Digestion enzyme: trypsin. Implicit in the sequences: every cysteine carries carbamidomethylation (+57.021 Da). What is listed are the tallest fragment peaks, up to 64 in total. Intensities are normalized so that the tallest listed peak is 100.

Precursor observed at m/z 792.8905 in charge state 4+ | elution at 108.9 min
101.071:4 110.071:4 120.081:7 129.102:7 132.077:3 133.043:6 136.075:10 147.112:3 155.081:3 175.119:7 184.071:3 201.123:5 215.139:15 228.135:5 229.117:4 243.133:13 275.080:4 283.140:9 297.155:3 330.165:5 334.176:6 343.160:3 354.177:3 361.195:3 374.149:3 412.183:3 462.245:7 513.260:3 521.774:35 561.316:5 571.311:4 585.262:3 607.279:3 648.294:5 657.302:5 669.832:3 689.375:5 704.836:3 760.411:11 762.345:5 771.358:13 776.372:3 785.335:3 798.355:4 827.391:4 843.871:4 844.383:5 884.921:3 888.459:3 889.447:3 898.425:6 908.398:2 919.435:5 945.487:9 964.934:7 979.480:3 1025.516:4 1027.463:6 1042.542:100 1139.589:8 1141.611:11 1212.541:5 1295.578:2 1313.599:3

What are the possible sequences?
IESSSSHVAEGQTLDLNCVVPGQAQVTWR
Confidence: 0.99

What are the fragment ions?
1042.542 = y(9), 521.774 = y(9)^2, 215.139 = a(2), 771.358 = b(15)^2, 243.133 = b(2), 1141.611 = y(10), 760.411 = y(6), 945.487 = y(8), 283.140 = int(PGQ), 462.245 = y(3), 175.119 = y(1), 964.934 = b(18)^2, 1027.463 = b(10), 133.043 = Imm-C(cam), 898.425 = b(9), 330.165 = b(3), 1212.541 = b(12), 689.375 = y(5), 762.345 = b(15)-H2O^2, 201.123 = int(VT), 657.302 = b(13)^2, 648.294 = b(13)-H2O^2, 561.316 = y(4), 228.135 = int(LN), 827.391 = b(8), 101.071 = Imm-Q, 229.117 = int(LD), 571.311 = y(10)^2, 1025.516 = y(9)-NH3, 275.080 = int(NC), 110.071 = Imm-H, 888.459 = y(7), 884.921 = b(17)^2, 513.260 = y(9)-NH3^2, 343.160 = int(DLN), 704.836 = b(14)-H2O^2, 361.195 = y(2), 155.081 = int(PG), 1313.599 = b(13), 374.149 = int(NCV), 354.177 = int(PGQA), 1295.578 = b(13)-H2O

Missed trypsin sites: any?
No missed cleavages.

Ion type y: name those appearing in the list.
y1, y2, y3, y4, y5, y6, y7, y8, y9 and y10.

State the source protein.
Basement membrane-specific heparan sulfate proteoglycan core protein (Hspg2, E9PZ16), residues 2155 to 2183.